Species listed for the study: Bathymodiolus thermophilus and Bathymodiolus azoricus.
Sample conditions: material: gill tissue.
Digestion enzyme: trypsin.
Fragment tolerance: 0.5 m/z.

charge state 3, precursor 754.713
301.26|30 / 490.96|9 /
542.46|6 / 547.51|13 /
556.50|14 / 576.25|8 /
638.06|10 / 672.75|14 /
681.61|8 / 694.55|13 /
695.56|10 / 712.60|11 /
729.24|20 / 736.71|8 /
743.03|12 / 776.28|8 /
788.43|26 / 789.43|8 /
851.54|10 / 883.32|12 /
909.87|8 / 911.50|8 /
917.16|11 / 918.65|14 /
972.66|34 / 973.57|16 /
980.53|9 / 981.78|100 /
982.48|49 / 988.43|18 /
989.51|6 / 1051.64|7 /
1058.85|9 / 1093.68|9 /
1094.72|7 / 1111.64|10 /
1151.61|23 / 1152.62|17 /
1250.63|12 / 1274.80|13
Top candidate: AGNAIATIAQSIYSLDQDEPGK [very likely, 90%]
Elemental formula: C97H156N26O36 | Share of listed intensity explained: 74%
What each peak is:
301.26|30 y3 / 490.96|9 b11-H2O²⁺ /
542.46|6 unknown / 547.51|13 b12-H2O²⁺ /
556.50|14 b12²⁺ / 576.25|8 y10²⁺ /
638.06|10 b13²⁺ / 672.75|14 unknown /
681.61|8 b14²⁺ / 694.55|13 b8-H2O /
695.56|10 unknown / 712.60|11 b8 /
729.24|20 b15-H2O²⁺ / 736.71|8 unknown /
743.03|12 unknown / 776.28|8 y14²⁺ /
788.43|26 y7 / 789.43|8 y7 isotope /
851.54|10 unknown / 883.32|12 y16²⁺ /
909.87|8 unknown / 911.50|8 b10 /
917.16|11 b18²⁺ / 918.65|14 y17²⁺ /
972.66|34 b19-H2O²⁺ / 973.57|16 unknown /
980.53|9 unknown / 981.78|100 b19²⁺ /
982.48|49 unknown / 988.43|18 y9 /
989.51|6 y9 isotope / 1051.64|7 unknown /
1058.85|9 b21²⁺ or y20-H2O²⁺ / 1093.68|9 b12-H2O /
1094.72|7 b12-H2O isotope / 1111.64|10 b12 /
1151.61|23 y10 / 1152.62|17 y10 isotope /
1250.63|12 unknown / 1274.80|13 b13